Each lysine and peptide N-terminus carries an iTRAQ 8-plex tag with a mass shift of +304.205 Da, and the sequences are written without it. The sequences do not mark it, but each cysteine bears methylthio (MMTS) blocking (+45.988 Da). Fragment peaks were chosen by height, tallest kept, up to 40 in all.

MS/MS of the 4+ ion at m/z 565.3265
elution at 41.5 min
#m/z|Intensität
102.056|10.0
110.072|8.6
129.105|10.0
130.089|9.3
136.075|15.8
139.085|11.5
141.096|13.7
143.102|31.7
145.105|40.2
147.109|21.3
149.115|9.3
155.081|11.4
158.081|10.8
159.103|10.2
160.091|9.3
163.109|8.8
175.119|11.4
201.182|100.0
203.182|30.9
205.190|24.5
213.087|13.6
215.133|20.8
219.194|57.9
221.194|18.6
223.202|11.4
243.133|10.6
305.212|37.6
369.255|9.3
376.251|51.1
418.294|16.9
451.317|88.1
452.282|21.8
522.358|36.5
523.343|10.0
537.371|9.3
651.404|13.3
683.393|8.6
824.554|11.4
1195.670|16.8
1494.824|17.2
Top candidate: KAEEELGELEAK (good, 90%)
Modifications: only the fixed ones
Elemental formula: C78[13C]21H168N23[15N]3O32
Calculated mass: 2257.2934 Da
Backbone bonds with an ion: 7 of 11
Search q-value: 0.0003
Protein: Structural maintenance of chromosomes protein 3 (SMC3, Q9UQE7)
Protein's organism: Homo sapiens
Measured neutral mass: 2257.277 Da
Order not shown by the fragments: A2-E5, L6-G7
What each peak is: 451.317 = y1 +K | 522.358 = y2 +A | 651.404 = y3 +E | 369.255 = b1^2 +K | 1195.670 = b5 | 683.393 = b7^2 +LG | 1494.824 = b8 +E | 102.056 = imm. E | 305.212 = cleaved tag

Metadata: The sample material stems from Homo sapiens. Sample conditions: strain: Calu-3; material: cells. The peptides result from digestion with trypsin. Which instrument? TripleTOF 5600.